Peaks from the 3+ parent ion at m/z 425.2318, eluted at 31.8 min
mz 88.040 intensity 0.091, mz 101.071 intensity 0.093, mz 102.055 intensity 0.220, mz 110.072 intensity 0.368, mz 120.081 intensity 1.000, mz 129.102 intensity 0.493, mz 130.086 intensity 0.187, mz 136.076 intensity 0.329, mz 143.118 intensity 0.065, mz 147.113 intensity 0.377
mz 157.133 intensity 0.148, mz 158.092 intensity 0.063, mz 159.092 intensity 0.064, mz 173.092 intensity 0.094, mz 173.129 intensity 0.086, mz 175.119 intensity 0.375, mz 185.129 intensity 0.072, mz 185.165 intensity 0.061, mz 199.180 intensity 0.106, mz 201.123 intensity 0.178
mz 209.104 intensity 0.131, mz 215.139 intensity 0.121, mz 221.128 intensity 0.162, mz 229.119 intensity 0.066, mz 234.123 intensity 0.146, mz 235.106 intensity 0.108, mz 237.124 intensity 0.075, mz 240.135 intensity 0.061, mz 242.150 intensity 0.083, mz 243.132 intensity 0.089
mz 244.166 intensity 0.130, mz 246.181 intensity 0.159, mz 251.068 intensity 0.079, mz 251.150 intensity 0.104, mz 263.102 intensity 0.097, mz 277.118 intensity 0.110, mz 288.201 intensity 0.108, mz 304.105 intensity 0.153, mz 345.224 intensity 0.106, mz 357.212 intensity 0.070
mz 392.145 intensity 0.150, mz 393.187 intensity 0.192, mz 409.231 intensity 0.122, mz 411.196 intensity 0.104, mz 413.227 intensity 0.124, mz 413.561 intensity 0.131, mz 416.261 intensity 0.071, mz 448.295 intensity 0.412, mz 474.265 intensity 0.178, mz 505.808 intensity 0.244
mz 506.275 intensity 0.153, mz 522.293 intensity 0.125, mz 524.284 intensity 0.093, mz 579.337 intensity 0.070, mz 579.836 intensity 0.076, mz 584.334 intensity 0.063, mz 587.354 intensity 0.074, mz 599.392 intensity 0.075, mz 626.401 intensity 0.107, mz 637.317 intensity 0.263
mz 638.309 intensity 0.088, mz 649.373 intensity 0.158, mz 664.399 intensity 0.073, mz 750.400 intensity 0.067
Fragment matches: y1+ at 147.113, y2+ at 246.181, y4+ at 522.293, y5+ at 637.317, y6+ at 750.400, b2+ at 209.104, b4+ at 411.196, b5+ at 524.284, y1-H2O+ at 129.102, y1-NH3+ at 130.086, y3-H2O+ at 357.212, y8-NH3++ at 474.265, b4-H2O+ at 393.187, b5-H2O+ at 506.275, int DFE at 392.145, imm. D at 88.040, imm. E at 102.055, imm. H at 110.072, imm. F at 120.081
Top hit: AHTTILDFEVK
ID confidence: confident, 99%
Error: +1.7 ppm | Share of listed intensity explained: 45% | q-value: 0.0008 | Measured neutral mass: 1272.674 Da

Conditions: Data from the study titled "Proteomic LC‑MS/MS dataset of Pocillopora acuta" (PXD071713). Organism of origin: Pocillopora acuta. Recorded for this sample: material: whole larvae (pool of 10); time: stage 4 settler. Proteins were digested with trypsin. Fragmentation was carried out by HCD, with Q Exactive HF as the instrument.